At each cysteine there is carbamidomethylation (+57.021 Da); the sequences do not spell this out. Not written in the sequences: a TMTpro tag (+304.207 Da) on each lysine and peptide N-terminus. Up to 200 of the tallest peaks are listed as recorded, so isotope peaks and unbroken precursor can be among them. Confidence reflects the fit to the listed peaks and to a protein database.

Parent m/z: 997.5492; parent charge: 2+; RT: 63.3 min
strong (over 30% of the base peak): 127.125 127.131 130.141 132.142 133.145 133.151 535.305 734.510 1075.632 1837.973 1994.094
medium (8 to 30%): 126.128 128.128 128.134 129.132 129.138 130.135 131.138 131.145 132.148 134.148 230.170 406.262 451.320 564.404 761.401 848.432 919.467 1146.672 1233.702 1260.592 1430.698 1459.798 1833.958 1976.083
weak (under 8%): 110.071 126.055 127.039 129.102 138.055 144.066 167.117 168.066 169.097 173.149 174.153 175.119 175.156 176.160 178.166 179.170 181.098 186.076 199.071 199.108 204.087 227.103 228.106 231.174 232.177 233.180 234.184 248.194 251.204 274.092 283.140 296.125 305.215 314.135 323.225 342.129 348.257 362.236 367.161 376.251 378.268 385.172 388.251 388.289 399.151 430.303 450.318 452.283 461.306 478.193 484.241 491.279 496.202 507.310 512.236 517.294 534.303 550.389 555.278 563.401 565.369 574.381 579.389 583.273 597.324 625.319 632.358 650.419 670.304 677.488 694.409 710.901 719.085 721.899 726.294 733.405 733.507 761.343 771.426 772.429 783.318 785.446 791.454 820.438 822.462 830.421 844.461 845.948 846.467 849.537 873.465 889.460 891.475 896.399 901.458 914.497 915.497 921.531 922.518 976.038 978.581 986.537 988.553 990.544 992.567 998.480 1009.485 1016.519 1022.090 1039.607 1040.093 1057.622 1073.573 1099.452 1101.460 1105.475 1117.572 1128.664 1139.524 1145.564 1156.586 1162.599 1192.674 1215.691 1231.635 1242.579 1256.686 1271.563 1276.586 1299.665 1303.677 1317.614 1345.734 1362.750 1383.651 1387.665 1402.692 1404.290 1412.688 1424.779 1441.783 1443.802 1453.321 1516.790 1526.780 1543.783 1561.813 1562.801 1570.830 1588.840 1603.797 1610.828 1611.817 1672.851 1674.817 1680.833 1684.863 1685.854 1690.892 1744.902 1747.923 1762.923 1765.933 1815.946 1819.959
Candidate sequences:
* TEPESAPEN[+0.9840]GILK - very high, 99%
Mods: deamidation on N9
Chemical formula: C75[13C]14H146N16[15N]4O30
Share of listed intensity explained: 83%
Backbone bonds with an ion: 12 of 12
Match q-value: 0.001
From protein: cAMP regulated phosphoprotein 21 (Arpp21, A0A0G2JVX9)
Residues: 17-29
Observed mass: 1993.084 Da
Residues whose order the peaks leave open: none
Peak identities: p (1994.094); y(7) (1075.632); tag reporter (127.125); tag reporter (133.145); tag reporter (132.142); tag reporter (133.151); b(2) (535.305); y(4) (734.510); tag reporter (127.131); tag reporter (130.141); tag reporter (129.132); tag reporter (134.148); b(6) (919.467); tag reporter (131.145); tag reporter (131.138); tag reporter (132.148); y(1) (451.320); tag reporter (130.135); tag reporter (126.128); tag reporter (128.134); y(11) (1459.798); tag reporter (128.128); b(9) (1260.592); y(2) (564.404); b(5) (848.432); tag reporter (129.138); b(1) (406.262); b(4) (761.401); b(11) (1430.698); y(9) (1233.702); y(8) (1146.672); tag ion (305.215); a(6) (891.475); b(12) (1543.783); b(6)-H2O (901.458); y(5) (849.537); a(2) (507.310); b(10) (1317.614); b(8) (1145.564); b(5)-H2O (830.421); a(4) (733.405); y(12) (1588.840); y(3) (677.488); b(2)-H2O (517.294); a(5) (820.438); a(1) (378.268); y(7)-H2O (1057.622); y(12)-H2O (1570.830); y(11)-H2O (1441.783); y(6) (978.581); internal PEN[+0.9840]GI (512.236); internal PEN[+0.9840] (342.129); internal PEN[+0.9840]G (399.151); internal EP (227.103); b(9)-H2O (1242.579); internal PEN[+0.9840]GIL (625.319); b(3) (632.358); y(10) (1362.750); internal PESA (385.172); a(8) (1117.572); y(9)-H2O (1215.691); b(11)-H2O (1412.688); y(8)-H2O (1128.664); b(7) (1016.519); p-H2O^2+ (988.553); internal PES (314.135); internal EP-CO (199.108); internal AP (169.097); internal PES-H2O (296.125); internal EP M+1 (228.106)

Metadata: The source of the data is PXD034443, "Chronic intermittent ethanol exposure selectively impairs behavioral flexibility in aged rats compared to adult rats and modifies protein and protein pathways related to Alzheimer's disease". Species: Rattus norvegicus. Sample conditions: material: hippocampus; time: young adult (8 weeks old at start); tmt mix: ethanol gavage and water gavage rats; fraction: 12. Protease for the digest: trypsin. Run on Q Exactive HF.